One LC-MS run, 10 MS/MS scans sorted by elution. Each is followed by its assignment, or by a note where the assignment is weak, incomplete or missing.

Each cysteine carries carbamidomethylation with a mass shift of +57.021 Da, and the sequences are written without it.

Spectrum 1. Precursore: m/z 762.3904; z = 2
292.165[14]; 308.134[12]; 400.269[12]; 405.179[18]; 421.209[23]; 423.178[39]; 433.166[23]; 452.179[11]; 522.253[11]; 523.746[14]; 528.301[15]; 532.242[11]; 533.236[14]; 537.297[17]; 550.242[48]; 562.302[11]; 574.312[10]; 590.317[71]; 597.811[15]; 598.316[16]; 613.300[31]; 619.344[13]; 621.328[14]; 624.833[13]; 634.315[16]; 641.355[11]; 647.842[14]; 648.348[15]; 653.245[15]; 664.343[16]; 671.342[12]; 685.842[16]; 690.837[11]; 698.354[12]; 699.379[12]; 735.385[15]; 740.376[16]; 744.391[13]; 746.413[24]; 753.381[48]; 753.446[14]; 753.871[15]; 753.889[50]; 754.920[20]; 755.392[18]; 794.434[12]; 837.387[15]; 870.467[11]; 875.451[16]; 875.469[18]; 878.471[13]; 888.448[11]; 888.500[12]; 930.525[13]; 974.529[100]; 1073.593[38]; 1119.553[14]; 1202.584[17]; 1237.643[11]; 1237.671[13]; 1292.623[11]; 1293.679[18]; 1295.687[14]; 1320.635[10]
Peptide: no confident match

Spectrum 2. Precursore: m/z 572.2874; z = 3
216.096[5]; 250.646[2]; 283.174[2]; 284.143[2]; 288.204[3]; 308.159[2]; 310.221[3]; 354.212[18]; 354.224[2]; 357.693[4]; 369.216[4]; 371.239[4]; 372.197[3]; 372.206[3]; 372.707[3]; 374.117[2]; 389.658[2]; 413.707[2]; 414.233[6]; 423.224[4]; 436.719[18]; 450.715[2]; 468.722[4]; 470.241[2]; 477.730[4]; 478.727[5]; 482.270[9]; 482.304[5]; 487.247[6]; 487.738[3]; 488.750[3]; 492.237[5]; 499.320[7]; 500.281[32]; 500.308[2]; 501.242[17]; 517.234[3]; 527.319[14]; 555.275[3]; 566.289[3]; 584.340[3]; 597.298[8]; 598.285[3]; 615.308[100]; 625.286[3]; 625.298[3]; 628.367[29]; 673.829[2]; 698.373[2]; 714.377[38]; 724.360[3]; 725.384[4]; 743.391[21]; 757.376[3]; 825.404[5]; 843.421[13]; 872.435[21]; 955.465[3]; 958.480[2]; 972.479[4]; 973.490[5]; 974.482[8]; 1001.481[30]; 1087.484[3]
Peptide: GLRCQVSASELHTSGI (confidence 0.35)
Identified fragments: 308.159 = b5^2 | 357.693 = b6^2 | 436.719 = b8^2 | 487.247 = b4 | 492.237 = y10-H2O^2 | 501.242 = y10^2 | 566.289 = p-H2O^3 | 597.298 = b5-H2O | 598.285 = b5-NH3 | 615.308 = b5 | 714.377 = b6 | 825.404 = y8-H2O | 843.421 = y8 | 872.435 = b8 | 1001.481 = y10

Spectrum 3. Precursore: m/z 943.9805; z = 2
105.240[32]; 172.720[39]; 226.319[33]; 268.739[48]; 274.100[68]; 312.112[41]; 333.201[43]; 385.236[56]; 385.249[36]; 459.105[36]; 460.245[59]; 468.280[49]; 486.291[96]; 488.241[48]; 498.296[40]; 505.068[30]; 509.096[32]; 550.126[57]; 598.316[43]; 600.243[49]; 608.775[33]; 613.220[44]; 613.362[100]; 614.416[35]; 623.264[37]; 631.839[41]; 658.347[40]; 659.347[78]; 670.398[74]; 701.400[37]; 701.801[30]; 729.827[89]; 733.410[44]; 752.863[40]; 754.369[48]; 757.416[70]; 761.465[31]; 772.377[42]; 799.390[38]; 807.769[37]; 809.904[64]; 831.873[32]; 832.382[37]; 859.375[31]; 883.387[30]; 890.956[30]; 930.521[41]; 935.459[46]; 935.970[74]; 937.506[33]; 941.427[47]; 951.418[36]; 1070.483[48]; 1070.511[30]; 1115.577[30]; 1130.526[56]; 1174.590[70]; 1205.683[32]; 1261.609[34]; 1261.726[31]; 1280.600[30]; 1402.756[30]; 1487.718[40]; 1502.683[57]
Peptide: no peptide assigned

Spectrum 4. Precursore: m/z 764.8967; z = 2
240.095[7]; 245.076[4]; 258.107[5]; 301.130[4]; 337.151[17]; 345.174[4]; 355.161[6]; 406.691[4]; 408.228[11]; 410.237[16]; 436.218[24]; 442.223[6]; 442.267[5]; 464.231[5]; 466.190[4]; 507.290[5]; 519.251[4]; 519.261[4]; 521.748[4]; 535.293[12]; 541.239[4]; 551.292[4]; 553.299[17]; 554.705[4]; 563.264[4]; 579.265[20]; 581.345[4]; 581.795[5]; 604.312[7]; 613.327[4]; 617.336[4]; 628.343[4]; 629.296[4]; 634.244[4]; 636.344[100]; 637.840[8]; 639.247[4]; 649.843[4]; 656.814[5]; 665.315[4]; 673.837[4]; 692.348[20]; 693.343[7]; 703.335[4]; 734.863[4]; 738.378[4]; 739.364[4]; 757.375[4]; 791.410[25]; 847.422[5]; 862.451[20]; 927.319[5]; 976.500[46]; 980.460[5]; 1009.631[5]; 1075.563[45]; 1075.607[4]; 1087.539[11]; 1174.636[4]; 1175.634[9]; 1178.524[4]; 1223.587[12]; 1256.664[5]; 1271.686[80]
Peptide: EQPVVNAVIDDTTK (confidence 0.99)
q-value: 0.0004; Protein: Dihydrolipoyllysine-residue succinyltransferase component of 2-oxoglutarate dehydrogenase complex, mitochondrial (DLST, P36957); Protein positions: 294-307; Order not fixed by the main ion series: E1-Q2, D11-K14
Identified fragments: 240.095 = b2-H2O | 258.107 = b2 | 337.151 = b3-H2O | 355.161 = b3 | 410.237 = internal PVVN | 436.218 = b4-H2O | 464.231 = y4 | 535.293 = b5-H2O | 553.299 = b5 | 579.265 = y5 | 636.344 = y12^2 | 692.348 = y6 | 738.378 = b7 | 791.410 = y7 | 862.451 = y8 | 976.500 = y9 | 1075.563 = y10 | 1174.636 = y11 | 1271.686 = y12

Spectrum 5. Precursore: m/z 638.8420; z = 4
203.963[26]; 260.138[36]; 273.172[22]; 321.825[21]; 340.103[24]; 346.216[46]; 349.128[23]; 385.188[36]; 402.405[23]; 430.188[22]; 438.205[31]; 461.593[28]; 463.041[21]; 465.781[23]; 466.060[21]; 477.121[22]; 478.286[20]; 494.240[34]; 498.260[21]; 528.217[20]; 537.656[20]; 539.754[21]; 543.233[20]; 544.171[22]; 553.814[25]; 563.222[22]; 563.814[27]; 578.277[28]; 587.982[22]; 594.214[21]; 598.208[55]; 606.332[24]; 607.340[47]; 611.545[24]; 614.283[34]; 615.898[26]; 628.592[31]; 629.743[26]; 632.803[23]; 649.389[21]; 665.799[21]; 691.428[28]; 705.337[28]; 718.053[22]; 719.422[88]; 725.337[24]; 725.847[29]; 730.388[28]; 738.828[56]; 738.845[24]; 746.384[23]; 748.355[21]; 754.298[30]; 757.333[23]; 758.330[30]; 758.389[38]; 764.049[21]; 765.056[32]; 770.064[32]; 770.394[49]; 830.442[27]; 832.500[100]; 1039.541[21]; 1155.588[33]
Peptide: AGLLHNILPSQSTDLHHSVGTELL (confidence 0.50)
Identified fragments: 563.814 = b11-H2O^2 | 606.332 = b6 | 607.340 = b12-H2O^2 | 691.428 = a7 | 719.422 = b7 | 770.064 = b22^3 | 770.394 = b22^3 iso1 | 832.500 = b8 | 1039.541 = b20^2

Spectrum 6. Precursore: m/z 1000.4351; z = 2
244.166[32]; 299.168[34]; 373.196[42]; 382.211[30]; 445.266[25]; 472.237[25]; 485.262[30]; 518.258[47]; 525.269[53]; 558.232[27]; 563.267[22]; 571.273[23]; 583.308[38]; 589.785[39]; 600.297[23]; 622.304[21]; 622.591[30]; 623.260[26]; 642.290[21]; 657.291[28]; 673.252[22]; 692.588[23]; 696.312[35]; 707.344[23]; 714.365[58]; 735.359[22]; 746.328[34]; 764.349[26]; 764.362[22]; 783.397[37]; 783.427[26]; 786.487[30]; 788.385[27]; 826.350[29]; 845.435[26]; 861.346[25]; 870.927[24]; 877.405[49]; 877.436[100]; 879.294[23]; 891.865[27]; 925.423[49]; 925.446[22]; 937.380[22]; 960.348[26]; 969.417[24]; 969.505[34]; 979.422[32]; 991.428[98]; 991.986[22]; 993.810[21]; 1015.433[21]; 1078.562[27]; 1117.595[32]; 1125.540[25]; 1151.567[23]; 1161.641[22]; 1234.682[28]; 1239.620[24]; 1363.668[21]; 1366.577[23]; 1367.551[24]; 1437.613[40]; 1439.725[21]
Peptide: no reliable match

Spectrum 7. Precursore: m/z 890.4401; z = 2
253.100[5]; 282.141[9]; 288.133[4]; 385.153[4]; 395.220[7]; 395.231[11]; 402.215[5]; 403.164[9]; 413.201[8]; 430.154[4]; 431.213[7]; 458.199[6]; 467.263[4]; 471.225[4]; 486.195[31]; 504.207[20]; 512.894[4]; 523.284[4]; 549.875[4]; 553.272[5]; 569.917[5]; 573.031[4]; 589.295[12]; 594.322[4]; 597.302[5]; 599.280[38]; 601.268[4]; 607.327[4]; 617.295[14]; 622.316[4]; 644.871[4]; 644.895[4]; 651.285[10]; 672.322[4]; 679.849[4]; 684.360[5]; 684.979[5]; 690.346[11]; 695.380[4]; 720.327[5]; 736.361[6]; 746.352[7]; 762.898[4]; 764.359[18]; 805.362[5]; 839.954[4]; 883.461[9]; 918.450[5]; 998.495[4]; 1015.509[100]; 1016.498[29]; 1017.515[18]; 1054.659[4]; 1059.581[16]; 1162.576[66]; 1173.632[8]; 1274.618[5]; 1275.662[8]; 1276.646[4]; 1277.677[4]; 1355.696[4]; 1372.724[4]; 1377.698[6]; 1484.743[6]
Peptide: no reliable match

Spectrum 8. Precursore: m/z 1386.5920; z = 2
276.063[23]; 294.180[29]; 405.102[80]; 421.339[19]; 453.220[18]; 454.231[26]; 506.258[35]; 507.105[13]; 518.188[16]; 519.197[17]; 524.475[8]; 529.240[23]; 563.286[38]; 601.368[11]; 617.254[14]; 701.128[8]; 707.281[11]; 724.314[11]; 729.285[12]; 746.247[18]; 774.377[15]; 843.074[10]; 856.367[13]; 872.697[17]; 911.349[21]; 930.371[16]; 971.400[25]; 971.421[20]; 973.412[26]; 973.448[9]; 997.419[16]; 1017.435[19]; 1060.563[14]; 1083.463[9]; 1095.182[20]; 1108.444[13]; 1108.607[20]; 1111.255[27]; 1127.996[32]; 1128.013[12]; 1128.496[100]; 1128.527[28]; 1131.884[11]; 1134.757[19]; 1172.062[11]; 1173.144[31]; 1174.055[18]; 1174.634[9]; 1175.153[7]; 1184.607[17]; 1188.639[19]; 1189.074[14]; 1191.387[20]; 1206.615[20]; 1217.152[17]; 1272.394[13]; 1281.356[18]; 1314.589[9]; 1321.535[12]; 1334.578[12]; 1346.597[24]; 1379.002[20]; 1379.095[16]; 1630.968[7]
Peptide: DCEIPNELPYNDYFEYFGPDFK (confidence 0.90)
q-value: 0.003; Protein: Histone deacetylase 2 (HDAC2, Q92769); Protein positions: 322-343; Order not fixed by the main ion series: D1-C2, P5-N6, E7-L8, P9-F17, P19-D20, F21-K22
Identified fragments: 276.063 = b2 | 294.180 = y2 | 405.102 = b3 | 506.258 = y4 | 518.188 = b4 | 563.286 = y5 | 729.285 = b6 | 971.421 = b8 | 1127.996 = y18^2

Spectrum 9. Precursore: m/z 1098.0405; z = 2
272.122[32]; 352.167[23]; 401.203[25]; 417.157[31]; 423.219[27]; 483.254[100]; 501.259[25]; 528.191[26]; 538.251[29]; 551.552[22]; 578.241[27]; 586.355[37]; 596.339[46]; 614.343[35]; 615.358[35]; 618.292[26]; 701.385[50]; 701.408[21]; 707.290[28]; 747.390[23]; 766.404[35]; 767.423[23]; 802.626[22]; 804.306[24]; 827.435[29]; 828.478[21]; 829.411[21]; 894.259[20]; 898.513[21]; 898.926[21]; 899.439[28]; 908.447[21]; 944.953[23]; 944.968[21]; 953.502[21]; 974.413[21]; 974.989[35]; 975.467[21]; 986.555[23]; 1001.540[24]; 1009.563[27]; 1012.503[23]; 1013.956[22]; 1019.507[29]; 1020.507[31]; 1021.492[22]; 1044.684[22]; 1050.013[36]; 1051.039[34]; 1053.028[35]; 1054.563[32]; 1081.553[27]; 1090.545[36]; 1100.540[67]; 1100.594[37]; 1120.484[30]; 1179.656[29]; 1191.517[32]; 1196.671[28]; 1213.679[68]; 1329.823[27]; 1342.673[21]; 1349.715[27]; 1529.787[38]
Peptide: ASGATILSTLANLEGEETFEAA (confidence 0.90)
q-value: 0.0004; Protein: T-complex protein 1 subunit alpha (TCP1, P17987); Protein positions: 322-343; Order not fixed by the main ion series: A1-I6, T9-A11, E14-E17, T18-A22
Identified fragments: 272.122 = y3-H2O | 483.254 = b6-H2O | 501.259 = b6 | 538.251 = y5 | 586.355 = a7 | 596.339 = b7-H2O | 614.343 = b7 | 701.385 = b8 | 986.555 = b11 | 1100.594 = b12 | 1191.517 = y11-H2O | 1196.671 = b13-NH3 | 1213.679 = b13

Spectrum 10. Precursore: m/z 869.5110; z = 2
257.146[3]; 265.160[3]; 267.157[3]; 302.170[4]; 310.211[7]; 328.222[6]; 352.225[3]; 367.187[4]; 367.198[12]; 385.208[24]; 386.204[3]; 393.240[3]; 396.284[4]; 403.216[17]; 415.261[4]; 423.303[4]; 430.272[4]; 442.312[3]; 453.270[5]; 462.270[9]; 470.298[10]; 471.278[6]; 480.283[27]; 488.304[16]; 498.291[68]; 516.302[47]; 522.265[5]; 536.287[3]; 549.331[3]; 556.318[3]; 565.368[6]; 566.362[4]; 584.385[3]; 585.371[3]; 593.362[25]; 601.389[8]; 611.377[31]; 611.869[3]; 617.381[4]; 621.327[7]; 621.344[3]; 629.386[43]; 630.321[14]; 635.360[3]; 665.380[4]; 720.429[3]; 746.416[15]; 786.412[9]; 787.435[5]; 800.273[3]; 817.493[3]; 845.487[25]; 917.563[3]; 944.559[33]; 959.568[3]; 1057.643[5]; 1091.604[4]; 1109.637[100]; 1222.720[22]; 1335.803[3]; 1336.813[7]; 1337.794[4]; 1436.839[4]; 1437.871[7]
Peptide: STLTLIPLLGVHEVVF (confidence 0.90)
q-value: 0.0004; Protein: Glucagon receptor (GCGR, P47871); Protein positions: 350-365; Order not fixed by the main ion series: S1-L3, P7-L9, G10-V11, H12-F16
Identified fragments: 302.170 = b3 | 310.211 = internal LTL-H2O | 328.222 = internal LTL | 385.208 = b4-H2O | 403.216 = b4 | 488.304 = a5 | 498.291 = b5-H2O | 516.302 = b5 | 601.389 = a6 | 611.377 = b6-H2O | 611.869 = y11^2 | 629.386 = b6 | 630.321 = y5 | 786.412 = y7 | 1109.637 = y10 | 1222.720 = y11 | 1335.803 = y12 | 1436.839 = y13

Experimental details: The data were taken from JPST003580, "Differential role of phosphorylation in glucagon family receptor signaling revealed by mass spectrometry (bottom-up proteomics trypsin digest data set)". The origin of the sample is Homo sapiens. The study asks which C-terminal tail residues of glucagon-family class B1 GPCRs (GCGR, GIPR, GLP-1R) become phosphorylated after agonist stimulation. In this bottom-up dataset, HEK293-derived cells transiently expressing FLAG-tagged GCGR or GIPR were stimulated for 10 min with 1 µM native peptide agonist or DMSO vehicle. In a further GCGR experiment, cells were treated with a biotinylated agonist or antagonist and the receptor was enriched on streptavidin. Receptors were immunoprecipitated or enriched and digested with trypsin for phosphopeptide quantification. Sample details: strain: FreeStyle 293-F; material: cells; treatment: glucagon (1-29); dose: 1 µM; time: 10 min. Digestion enzyme: trypsin.